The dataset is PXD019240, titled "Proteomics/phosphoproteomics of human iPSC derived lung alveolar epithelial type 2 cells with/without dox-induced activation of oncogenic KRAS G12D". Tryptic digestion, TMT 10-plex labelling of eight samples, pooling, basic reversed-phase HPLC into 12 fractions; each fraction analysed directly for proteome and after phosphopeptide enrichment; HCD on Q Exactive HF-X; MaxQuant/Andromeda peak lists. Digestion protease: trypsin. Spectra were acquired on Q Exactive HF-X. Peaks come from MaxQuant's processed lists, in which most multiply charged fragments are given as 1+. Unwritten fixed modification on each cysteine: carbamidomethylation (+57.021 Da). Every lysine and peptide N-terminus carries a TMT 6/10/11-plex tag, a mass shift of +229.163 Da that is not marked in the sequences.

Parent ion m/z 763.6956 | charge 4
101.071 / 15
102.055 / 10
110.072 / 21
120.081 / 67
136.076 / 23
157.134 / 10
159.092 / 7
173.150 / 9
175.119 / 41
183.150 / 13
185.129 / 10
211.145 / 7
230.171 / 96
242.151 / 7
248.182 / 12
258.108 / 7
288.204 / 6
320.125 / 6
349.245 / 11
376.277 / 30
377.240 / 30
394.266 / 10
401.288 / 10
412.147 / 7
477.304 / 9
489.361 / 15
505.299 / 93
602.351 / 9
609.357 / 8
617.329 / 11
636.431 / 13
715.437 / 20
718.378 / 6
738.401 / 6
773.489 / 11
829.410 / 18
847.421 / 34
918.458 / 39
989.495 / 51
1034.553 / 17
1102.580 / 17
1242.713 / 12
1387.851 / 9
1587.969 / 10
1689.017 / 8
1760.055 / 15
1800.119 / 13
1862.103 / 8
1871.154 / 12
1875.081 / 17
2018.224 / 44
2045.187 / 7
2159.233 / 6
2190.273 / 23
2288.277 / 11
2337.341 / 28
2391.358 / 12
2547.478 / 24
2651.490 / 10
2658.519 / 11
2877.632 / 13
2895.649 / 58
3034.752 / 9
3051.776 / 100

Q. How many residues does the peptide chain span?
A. Residue count: 20.

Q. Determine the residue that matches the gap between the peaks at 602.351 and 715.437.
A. For a gap of 113.086, the match is leucine or isoleucine (L/I), with residue mass 113.084.

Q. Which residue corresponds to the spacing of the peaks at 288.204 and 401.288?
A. The gap comes to 113.084. The residue that fits is leucine or isoleucine (L/I), residue mass 113.084.

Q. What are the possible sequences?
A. FQPLFGDFAAEKKNQLELLR
Confidence: 0.99

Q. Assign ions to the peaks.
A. 101.071 = Q immonium, 102.055 = E immonium, 120.081 = F immonium, 175.119 = y1, 230.171 = cleaved tag, 288.204 = y2, 320.125 = int. FGD, 349.245 = a1, 377.240 = b1, 401.288 = y3, 477.304 = a2, 505.299 = b2, 602.351 = b3, 715.437 = b4, 1034.553 = b7, 1800.119 = y11, 1871.154 = y12, 2018.224 = y13, 2190.273 = y15, 2337.341 = y16, 2391.358 = b15-18, 2547.478 = y18, 2651.490 = b17, 2658.519 = y19-17, 3051.776 = parent

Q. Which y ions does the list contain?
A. y1, y2, y3, y11, y12, y13, y15, y16 and y18.

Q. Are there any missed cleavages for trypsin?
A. The missed-cleavage count is 2, with no cut after K12 and K13.

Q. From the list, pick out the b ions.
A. b1, b2, b3, b4, b7 and b17.